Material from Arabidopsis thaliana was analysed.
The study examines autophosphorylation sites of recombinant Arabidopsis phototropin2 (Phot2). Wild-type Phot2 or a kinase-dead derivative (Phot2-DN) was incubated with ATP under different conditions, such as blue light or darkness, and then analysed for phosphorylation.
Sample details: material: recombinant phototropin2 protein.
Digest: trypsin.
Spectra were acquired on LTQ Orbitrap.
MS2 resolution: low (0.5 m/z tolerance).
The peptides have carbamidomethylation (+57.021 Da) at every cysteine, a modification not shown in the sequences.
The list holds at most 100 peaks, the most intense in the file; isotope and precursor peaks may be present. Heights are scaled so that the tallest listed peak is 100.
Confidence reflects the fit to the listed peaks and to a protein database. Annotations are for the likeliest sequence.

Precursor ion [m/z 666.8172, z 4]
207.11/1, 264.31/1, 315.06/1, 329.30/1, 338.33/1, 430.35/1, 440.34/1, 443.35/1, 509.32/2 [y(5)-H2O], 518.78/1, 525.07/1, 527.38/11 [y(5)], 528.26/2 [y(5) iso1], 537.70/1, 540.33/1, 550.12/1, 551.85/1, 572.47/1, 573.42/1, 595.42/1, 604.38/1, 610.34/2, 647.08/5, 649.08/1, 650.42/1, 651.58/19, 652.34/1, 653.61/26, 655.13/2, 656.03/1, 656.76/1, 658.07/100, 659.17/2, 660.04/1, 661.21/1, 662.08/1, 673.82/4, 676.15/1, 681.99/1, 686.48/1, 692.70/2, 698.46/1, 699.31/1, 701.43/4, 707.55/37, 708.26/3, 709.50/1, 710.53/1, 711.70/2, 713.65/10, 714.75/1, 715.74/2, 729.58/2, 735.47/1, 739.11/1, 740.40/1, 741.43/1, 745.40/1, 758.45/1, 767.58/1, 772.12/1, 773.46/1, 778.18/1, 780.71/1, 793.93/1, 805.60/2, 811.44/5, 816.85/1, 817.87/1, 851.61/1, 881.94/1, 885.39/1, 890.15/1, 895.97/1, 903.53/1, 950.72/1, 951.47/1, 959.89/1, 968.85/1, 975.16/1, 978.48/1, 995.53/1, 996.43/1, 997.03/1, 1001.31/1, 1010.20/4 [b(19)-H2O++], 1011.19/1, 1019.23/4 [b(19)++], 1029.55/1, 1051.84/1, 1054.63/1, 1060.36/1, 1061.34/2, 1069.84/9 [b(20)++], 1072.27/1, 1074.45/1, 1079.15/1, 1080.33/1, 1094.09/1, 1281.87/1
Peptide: SQVQESVSNDTM(+15.99)VKPDSSTTPTPGR
Confidence: 90%
Formula: C107H178N32O45S
Calculated mass: 2663.2345 Da
Mass error: +2.0 ppm
Backbone bonds with an ion: 2 of 24
Protein match: Phototropin-2 (PHOT2, P93025)
Residues the ladder does not order: S1-T19, P21-R25